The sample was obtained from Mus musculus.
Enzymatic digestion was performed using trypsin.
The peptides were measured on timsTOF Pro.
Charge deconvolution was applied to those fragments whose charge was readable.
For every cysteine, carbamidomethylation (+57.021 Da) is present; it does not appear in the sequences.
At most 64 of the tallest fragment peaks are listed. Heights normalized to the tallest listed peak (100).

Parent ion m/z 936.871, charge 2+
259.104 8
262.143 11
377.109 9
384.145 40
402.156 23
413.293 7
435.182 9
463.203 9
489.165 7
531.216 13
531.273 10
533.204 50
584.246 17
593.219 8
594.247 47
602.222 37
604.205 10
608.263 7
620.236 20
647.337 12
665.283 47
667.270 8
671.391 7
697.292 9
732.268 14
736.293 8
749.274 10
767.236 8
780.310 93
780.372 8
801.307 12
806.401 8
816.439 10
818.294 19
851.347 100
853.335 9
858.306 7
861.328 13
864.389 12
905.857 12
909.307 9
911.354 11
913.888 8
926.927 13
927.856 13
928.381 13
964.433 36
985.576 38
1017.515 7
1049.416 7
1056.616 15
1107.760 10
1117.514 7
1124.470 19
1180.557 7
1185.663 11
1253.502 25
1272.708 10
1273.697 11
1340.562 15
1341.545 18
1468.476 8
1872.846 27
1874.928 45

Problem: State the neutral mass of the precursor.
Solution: (m/z − 1.00728) × 2 = 1871.727 Da.

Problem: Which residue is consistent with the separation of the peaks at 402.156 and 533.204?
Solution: The spacing comes out at 131.048. That corresponds to methionine (M), residue mass 131.040.

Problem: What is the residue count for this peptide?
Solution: A total of 16 residues.

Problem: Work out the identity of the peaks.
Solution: [(463.203, "y3 +CQR"), (594.247, "y4 +M"), (665.283, "y5 +A"), (780.310, "y6 +D"), (851.347, "y7 +A"), (964.433, "y8 +L"), (1124.470, "y9 +C"), (1253.502, "y10 +E"), (736.293, "y12++ +MS"), (402.156, "b4"), (533.204, "b5 +M"), (620.236, "b6 +S"), (749.274, "b7 +E"), (909.307, "b8 +C"), (384.145, "b4-H2O"), (602.222, "b6-H2O"), (927.856, "precursor-H2O++"), (259.104, "internal GSN"), (377.109, "internal SEC")]

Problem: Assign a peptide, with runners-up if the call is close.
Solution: (ac)-TGSNMSECLADAMCQR
ID confidence: 99%
Alternative assignments: none

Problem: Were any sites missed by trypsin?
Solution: Missed cleavages: none.